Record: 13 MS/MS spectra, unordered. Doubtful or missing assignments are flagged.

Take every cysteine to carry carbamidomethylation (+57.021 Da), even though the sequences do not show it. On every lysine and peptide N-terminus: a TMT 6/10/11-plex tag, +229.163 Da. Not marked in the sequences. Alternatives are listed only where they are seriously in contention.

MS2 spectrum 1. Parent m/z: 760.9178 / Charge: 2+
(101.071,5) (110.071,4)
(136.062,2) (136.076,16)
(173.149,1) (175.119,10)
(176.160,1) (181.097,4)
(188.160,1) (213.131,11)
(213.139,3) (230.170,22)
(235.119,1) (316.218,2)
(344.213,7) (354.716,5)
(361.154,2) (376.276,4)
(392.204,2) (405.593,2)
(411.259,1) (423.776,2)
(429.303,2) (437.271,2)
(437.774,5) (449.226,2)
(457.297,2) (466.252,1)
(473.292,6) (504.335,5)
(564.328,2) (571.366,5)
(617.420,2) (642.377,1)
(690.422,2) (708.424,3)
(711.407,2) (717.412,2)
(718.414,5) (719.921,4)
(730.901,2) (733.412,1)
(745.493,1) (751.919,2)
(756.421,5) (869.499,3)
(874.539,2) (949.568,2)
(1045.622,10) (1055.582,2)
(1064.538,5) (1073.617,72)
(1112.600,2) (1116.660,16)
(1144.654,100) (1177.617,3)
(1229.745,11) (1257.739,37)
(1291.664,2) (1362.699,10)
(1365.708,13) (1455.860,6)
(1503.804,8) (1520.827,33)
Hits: {"NLGQNLWGPHR": "90%"}
PTMs: only the fixed ones
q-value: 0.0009
Organism: Homo sapiens
Observed mass: 1519.821 Da
Residues the ladder does not order: G3-Q4, P9-H10
What each peak is: parent at 1520.827, whole tag at 230.170, y1 at 175.119, b1 at 344.213, b5 at 756.421, y9 at 1064.538, imm(Q) at 101.071, imm(H) at 110.071, b6 at 869.499, y10 at 1177.617, a2 at 429.303, y4-17 at 449.226, b8 at 1112.600, a1 at 316.218, b2 at 457.297, y3-17 at 392.204, b7 at 1055.582, y4 at 466.252, b4 at 642.377

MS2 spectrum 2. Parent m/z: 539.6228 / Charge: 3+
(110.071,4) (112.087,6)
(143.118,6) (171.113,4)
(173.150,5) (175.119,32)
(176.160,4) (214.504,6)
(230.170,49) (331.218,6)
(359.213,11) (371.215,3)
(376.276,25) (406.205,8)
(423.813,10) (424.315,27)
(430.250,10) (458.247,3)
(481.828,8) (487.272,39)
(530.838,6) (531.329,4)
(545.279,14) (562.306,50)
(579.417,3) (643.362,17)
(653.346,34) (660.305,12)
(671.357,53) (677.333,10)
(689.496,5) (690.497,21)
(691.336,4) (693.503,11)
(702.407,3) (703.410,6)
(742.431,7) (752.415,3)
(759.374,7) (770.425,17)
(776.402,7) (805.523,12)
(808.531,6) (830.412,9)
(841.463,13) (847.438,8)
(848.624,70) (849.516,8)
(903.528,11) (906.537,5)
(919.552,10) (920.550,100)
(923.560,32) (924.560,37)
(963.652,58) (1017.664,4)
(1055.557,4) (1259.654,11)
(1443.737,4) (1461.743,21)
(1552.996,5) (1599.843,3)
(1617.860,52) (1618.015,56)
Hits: {"EAGPSVAVDSSGRR": "99%"}
PTMs: only the fixed ones
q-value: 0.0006
Organism: Homo sapiens
Observed mass: 1615.847 Da
Residues the ladder does not order: P4-S5, S10-G12
What each peak is: b5 at 671.357, y5 at 562.306, whole tag at 230.170, b3 at 487.272, b5-18 at 653.346, y1 at 175.119, a5 at 643.362, b6 at 770.425, y5-17 at 545.279, b7 at 841.463, y6-17 at 660.305, b1 at 359.213, b2 at 430.250, y6 at 677.333, y8-17 at 830.412, y8 at 847.438, a6 at 742.431, y7 at 776.402, y7-17 at 759.374, imm(R-17) at 112.087, y2 at 331.218, b9 at 1055.557, b6-18 at 752.415, y3-17 at 371.215, y4-17 at 458.247

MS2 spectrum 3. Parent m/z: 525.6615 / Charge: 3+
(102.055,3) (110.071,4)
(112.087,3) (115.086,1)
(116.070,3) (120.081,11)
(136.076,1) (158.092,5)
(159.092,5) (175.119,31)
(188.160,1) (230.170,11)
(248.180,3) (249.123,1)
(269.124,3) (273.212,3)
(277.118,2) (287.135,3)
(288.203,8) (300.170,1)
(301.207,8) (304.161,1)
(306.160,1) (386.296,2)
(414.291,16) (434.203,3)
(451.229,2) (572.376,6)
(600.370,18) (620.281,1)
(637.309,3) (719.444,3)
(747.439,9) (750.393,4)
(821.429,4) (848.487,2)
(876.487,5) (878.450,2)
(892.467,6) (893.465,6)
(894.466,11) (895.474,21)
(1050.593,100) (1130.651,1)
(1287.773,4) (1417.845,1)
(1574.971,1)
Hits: {"MILKIDDIR": "90%"}
PTMs: only the fixed ones
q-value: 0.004
Organism: Homo sapiens
Observed mass: 1573.963 Da
Residues the ladder does not order: M1-D7
What each peak is: y1 at 175.119, whole tag at 230.170, y2 at 288.203, y1-17 at 158.092, b7 at 1287.773, imm(R-17) at 112.087, parent at 1574.971

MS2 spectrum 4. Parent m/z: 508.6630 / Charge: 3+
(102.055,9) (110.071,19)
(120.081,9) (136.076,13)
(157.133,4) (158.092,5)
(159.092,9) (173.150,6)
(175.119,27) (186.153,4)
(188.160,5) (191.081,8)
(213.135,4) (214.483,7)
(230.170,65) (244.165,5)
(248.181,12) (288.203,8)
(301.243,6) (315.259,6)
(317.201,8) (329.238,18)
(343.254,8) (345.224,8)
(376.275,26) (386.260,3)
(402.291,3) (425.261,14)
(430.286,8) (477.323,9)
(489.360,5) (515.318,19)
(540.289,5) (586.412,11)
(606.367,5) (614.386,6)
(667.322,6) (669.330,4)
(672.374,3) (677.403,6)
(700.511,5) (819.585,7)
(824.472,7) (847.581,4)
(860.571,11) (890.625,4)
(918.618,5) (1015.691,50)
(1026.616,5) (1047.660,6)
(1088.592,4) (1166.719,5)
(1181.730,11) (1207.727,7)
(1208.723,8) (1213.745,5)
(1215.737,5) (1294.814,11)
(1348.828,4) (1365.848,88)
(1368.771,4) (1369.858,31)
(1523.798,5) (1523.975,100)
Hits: {"IKFAETK": "90%"}
PTMs: only the fixed ones
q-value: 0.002
Organism: Homo sapiens
Observed mass: 1522.967 Da
Residues the ladder does not order: none
What each peak is: parent at 1523.975, whole tag at 230.170, y1 at 376.275, y6 at 1181.730, y2 at 477.323, imm(E) at 102.055, imm(F) at 120.081, b1 at 343.254, a3 at 819.585, y5 at 824.472, a1 at 315.259, y4 at 677.403, b5 at 1047.660, b4 at 918.618, y3 at 606.367, b2 at 700.511, b3 at 847.581, a4 at 890.625

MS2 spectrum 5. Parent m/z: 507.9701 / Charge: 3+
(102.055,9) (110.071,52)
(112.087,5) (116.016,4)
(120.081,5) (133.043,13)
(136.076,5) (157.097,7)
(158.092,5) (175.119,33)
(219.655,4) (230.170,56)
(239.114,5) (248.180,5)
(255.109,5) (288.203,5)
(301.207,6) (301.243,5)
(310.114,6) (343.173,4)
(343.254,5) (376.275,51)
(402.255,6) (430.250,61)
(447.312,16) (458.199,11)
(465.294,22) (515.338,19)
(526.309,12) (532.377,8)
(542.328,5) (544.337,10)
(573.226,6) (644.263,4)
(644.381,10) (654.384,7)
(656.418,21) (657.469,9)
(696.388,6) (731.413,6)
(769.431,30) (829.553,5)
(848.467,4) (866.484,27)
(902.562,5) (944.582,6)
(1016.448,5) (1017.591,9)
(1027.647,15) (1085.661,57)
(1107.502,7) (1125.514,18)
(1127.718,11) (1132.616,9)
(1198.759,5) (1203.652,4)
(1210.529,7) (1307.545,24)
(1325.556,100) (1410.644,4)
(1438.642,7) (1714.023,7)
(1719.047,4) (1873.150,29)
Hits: {"AELLPSGVTHLR": "99%"}
PTMs: only the fixed ones
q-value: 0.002
Organism: Homo sapiens
Observed mass: 1520.888 Da
Residues the ladder does not order: S6-V8, T9-H10
What each peak is: b2 at 430.250, whole tag at 230.170, imm(H) at 110.071, y1 at 175.119, y7 at 769.431, y8 at 866.484, b4 at 656.418, a3 at 515.338, y4 at 526.309, imm(E) at 102.055, a2 at 402.255, b1 at 301.207, y1-17 at 158.092, imm(R-17) at 112.087, y2 at 288.203, y8-18 at 848.467

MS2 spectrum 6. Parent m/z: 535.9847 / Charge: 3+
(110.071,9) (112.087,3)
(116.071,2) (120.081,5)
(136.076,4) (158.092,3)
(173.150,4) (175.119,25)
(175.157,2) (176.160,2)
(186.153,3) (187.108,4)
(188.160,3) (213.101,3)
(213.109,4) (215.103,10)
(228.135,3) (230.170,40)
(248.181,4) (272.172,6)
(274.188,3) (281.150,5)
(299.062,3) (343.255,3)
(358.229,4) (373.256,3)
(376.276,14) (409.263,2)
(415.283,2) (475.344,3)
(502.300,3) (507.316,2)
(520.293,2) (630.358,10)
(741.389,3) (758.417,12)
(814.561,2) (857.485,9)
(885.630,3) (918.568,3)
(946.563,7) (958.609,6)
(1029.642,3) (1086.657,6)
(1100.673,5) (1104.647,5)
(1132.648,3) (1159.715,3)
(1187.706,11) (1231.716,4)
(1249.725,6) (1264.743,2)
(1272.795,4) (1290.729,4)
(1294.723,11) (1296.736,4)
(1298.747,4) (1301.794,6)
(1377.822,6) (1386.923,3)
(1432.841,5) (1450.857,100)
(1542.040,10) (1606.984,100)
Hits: {"QLEKETLMR": "90%"}
PTMs: only the fixed ones
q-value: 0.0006
Organism: Homo sapiens
Observed mass: 1604.932 Da
Residues the ladder does not order: L2-E5, L7-M8
What each peak is: whole tag at 230.170, y1 at 175.119, b6 at 1187.706, b5 at 1086.657, b1 at 358.229, y1-17 at 158.092, a6 at 1159.715, imm(R-17) at 112.087, y4 at 520.293

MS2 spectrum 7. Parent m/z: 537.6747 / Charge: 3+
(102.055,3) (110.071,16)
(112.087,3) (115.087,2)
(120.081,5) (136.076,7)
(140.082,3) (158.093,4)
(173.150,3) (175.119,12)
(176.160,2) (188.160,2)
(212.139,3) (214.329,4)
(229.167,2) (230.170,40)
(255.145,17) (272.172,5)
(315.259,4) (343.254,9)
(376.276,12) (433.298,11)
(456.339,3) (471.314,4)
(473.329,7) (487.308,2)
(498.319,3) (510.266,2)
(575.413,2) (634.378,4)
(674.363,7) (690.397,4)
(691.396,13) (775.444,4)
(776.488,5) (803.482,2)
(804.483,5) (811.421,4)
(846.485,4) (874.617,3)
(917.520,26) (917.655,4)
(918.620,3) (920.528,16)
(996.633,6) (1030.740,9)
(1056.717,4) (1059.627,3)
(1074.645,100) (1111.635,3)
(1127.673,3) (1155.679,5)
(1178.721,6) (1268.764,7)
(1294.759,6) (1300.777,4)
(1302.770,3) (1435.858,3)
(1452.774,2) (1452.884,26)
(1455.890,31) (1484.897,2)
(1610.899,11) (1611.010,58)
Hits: {"LLSYKDGK": "90%"}
PTMs: only the fixed ones
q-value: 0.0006
Organism: Homo sapiens
Observed mass: 1610.002 Da
Residues the ladder does not order: S3-D6
What each peak is: parent at 1611.010, whole tag at 230.170, y1 at 376.276, y2 at 433.298, b1 at 343.254, imm(Y) at 136.076, y7 at 1268.764, b6 at 1178.721, y6 at 1155.679, a1 at 315.259, b2 at 456.339

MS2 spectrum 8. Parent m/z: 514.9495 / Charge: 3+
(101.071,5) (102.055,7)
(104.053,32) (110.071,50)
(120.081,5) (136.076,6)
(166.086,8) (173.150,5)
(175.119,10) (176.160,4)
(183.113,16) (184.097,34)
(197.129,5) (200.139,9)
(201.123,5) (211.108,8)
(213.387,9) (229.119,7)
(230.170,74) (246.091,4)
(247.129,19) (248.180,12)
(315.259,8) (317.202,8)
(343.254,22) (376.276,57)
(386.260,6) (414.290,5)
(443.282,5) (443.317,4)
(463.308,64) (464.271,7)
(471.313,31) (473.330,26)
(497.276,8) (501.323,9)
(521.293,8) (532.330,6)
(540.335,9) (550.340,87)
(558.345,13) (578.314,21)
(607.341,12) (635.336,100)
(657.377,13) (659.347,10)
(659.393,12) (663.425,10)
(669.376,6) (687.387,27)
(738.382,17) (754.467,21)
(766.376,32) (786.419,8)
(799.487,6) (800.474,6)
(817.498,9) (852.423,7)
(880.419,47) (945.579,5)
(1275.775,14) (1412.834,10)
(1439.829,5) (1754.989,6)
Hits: {"SFGGGMNLSSK": "99%"}
PTMs: only the fixed ones
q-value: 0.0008
Organism: Homo sapiens
Observed mass: 1541.827 Da
Residues the ladder does not order: none
What each peak is: b5 at 635.336, y3 at 550.340, whole tag at 230.170, y2 at 463.308, y1 at 376.276, b7 at 880.419, imm(M) at 104.053, b6 at 766.376, b4 at 578.314, a6 at 738.382, internal-LS-18 at 183.113, a5 at 607.341, y4 at 663.425, b1 at 317.202, b3 at 521.293, b2 at 464.271, a7 at 852.423, y3-18 at 532.330, internal-LS at 201.123, imm(F) at 120.081, internal-MN at 246.091

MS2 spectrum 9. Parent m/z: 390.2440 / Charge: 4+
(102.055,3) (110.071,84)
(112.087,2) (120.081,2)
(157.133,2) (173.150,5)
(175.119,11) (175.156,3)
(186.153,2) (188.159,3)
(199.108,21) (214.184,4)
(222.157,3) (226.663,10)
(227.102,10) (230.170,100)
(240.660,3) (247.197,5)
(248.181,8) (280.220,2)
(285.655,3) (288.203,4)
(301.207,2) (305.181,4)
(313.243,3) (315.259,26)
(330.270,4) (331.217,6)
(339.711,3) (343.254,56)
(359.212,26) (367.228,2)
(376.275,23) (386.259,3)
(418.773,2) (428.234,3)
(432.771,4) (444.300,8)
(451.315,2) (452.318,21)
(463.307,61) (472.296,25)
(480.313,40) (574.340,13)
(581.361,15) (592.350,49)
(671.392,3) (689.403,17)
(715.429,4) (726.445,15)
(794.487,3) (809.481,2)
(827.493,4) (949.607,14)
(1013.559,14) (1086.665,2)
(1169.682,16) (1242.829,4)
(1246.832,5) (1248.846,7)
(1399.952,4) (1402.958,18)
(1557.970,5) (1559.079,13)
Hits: {"ELHKESK": "99%"}
PTMs: only the fixed ones
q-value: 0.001
Organism: Homo sapiens
Observed mass: 1556.947 Da
Residues the ladder does not order: none
What each peak is: whole tag at 230.170, imm(H) at 110.071, y2 at 463.307, y3 at 592.350, b1 at 359.212, b2 at 472.296, y1 at 376.275, a3 at 581.361, y4 at 949.607, y3-18 at 574.340, a2 at 444.300, a1 at 331.217, b3^2 at 305.181, imm(E) at 102.055, y5 at 1086.665

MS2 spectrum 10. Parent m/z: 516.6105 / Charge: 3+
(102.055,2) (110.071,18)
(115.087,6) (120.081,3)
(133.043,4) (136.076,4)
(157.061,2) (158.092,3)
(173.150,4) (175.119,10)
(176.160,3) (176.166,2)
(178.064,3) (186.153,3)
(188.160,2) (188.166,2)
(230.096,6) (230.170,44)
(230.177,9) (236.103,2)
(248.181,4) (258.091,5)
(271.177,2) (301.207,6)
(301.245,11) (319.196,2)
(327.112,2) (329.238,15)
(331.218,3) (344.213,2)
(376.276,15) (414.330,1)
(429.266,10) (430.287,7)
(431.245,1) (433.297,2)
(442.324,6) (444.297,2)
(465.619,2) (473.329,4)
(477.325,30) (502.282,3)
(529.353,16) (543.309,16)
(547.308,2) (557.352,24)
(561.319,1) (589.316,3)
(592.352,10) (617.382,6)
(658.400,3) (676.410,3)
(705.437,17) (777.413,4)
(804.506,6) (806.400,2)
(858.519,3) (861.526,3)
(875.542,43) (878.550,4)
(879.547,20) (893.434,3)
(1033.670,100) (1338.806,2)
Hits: {"AQNISSNANMLR": "90%"}
PTMs: only the fixed ones
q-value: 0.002
Organism: Homo sapiens
Observed mass: 1546.810 Da
Residues the ladder does not order: I4-L11
What each peak is: whole tag at 230.170, b3 at 543.309, y1 at 175.119, b2 at 429.266, b1 at 301.207, y1-17 at 158.092, y2-17 at 271.177

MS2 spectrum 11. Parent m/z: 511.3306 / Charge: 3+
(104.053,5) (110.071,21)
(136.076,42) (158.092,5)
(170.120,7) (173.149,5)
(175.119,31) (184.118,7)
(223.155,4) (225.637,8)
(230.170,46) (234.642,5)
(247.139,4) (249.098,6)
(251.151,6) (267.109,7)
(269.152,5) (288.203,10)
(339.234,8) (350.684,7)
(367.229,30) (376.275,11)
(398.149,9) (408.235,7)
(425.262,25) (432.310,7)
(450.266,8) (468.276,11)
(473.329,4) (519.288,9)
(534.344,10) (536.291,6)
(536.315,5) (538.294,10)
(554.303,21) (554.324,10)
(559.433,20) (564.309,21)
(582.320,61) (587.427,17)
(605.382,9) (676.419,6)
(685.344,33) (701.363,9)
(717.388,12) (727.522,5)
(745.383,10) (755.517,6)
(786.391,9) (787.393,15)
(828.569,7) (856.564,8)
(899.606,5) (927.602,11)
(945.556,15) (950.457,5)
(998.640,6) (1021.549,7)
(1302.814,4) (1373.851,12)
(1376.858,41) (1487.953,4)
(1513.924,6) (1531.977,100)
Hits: {"KPATAAGTK": "90%"}
PTMs: only the fixed ones
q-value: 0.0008
Organism: Homo sapiens
Observed mass: 1530.970 Da
Residues the ladder does not order: P2-A3, G7-T8
What each peak is: parent at 1531.977, whole tag at 230.170, a1 at 559.433, b1 at 587.427, y8 at 945.556, y1 at 376.275, b5 at 927.602, y3 at 534.344, y4 at 605.382, b4 at 856.564, a4 at 828.569, y5 at 676.419, b6 at 998.640, b3 at 755.517, a5 at 899.606, a3 at 727.522

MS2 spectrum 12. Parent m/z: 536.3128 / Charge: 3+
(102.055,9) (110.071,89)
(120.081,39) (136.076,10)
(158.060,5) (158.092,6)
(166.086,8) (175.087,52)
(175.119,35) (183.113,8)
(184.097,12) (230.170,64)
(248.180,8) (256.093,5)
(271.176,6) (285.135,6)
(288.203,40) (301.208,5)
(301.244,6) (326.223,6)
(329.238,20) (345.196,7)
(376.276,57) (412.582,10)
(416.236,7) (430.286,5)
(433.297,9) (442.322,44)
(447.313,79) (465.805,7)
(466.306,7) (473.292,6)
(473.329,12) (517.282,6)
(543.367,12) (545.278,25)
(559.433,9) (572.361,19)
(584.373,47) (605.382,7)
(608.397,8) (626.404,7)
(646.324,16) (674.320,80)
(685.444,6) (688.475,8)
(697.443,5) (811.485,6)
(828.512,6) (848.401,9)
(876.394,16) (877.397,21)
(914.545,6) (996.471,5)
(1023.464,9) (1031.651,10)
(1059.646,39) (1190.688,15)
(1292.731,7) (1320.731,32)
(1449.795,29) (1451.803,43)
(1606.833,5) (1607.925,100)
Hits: {"KTLEEMELR": "90%"}
PTMs: only the fixed ones
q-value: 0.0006
Observed mass: 1605.917 Da
Residues the ladder does not order: K1-T2, L3-E4
What each peak is: whole tag at 230.170, y2 at 288.203, b5 at 1059.646, y1 at 175.119, b6 at 1190.688, a5 at 1031.651, a1 at 559.433, imm(E) at 102.055, b2 at 688.475, b4^2+i at 466.306, b4^2 at 465.805, y2-17 at 271.176, y1-17 at 158.092

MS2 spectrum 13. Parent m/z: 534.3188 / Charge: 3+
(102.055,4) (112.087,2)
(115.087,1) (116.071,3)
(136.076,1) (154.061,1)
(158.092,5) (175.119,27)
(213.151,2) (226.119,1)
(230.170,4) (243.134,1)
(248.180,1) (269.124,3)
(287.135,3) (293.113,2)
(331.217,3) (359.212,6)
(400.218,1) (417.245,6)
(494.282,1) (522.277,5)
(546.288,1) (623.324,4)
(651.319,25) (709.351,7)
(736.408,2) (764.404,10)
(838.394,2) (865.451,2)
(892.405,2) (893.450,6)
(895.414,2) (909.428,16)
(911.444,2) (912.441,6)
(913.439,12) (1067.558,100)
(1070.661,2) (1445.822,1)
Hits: {"LKSAPDQEVR": "60%"}
Observed mass: 1599.935 Da
What each peak is: y1 at 175.119, y1-17 at 158.092, whole tag at 230.170, imm(E) at 102.055, imm(R-17) at 112.087, b6 at 1070.661

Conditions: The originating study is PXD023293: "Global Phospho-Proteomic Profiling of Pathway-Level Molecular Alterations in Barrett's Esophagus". Species: Homo sapiens. Protease used: trypsin. The instrument was Q Exactive HF-X. Where isotope peaks gave a fragment's charge, it was converted to its singly charged m/z.